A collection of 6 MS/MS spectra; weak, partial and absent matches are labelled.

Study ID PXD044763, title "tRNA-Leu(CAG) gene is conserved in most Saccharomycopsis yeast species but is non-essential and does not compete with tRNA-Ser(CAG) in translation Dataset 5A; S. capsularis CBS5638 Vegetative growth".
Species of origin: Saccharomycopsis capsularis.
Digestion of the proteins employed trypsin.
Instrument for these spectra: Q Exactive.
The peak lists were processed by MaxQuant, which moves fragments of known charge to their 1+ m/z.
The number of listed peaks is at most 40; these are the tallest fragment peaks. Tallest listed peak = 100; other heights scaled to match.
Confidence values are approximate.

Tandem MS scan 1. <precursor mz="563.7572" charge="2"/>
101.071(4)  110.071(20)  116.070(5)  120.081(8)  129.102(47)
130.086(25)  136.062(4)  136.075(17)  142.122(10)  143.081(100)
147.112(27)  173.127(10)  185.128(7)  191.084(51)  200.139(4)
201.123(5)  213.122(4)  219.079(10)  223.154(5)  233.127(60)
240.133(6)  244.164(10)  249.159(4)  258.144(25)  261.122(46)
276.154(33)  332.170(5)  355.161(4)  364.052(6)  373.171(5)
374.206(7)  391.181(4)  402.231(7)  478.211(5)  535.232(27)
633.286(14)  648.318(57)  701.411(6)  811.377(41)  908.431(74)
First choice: SMPYLGSDEK (secure)
Matched peaks: 147.11 -> y1, 276.15 -> y2, 391.18 -> y3, 478.21 -> y4, 535.23 -> y5, 648.32 -> y6, 811.38 -> y7, 908.43 -> y8, 219.08 -> b2, 129.10 -> y1-H2O, 130.09 -> y1-NH3, 258.14 -> y2-H2O, 373.17 -> y3-H2O, 191.08 -> a2, 233.13 -> internal-PY-CO, 261.12 -> internal-PY, 374.21 -> internal-PYL, 633.29 -> internal-PYLGSD, 136.08 -> imm Y

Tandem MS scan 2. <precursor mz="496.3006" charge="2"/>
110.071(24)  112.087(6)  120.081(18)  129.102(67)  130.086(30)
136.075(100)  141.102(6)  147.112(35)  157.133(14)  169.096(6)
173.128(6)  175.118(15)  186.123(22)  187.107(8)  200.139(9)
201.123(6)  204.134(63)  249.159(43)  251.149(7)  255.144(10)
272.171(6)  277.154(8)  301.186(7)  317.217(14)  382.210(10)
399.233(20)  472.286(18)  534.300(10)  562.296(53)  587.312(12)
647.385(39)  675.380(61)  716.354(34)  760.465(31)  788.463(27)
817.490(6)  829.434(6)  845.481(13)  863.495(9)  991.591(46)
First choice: no confident match

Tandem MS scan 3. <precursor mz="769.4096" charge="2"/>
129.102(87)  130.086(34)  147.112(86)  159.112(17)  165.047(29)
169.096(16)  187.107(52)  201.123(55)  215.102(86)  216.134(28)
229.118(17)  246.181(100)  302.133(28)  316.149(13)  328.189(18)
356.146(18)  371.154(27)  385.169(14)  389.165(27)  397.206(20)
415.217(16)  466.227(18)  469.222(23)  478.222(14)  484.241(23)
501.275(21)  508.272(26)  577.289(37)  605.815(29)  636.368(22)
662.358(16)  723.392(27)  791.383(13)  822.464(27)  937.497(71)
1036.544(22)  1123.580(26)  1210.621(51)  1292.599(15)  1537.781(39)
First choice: unassigned

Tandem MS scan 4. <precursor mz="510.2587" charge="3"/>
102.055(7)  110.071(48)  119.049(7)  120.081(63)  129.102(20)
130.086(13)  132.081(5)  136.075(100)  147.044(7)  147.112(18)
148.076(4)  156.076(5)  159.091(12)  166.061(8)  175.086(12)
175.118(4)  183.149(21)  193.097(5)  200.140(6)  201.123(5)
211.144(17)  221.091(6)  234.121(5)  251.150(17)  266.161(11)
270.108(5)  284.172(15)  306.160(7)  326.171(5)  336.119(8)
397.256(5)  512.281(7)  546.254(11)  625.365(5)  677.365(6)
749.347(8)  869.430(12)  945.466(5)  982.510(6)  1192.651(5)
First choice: YGDPLLDELDIHK via the M+1 peak (probable)
Matched peaks: 147.11 -> y1, 284.17 -> y2, 397.26 -> y3, 512.28 -> y4, 625.37 -> y5, 869.43 -> y7, 982.51 -> y8, 1192.65 -> y10, 221.09 -> b2, 336.12 -> b3, 546.25 -> b5, 129.10 -> y1-H2O, 130.09 -> y1-NH3, 266.16 -> y2-H2O, 193.10 -> a2, 183.15 -> internal-PL-CO, 211.14 -> internal-PL, 251.15 -> internal-IH, 270.11 -> internal-GDP, 326.17 -> internal-DPL, 102.06 -> imm E, 110.07 -> imm H, 136.08 -> imm Y

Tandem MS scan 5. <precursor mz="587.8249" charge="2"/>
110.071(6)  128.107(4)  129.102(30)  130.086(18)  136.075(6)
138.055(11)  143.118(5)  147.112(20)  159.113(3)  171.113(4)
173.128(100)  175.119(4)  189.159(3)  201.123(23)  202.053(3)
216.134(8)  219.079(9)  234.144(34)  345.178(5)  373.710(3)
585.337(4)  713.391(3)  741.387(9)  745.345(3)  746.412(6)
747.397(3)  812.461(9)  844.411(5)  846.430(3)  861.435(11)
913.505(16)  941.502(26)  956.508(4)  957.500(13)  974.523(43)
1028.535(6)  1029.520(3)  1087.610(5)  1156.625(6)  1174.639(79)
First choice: unknown

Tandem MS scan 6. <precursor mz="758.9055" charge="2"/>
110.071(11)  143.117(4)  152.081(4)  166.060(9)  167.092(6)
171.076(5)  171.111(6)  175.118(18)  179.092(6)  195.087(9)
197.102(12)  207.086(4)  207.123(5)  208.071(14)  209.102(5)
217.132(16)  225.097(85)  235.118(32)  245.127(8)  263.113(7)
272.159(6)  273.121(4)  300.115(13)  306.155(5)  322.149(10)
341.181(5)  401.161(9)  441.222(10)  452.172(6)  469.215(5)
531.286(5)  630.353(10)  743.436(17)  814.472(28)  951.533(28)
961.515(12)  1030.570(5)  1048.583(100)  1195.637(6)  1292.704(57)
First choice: no confident match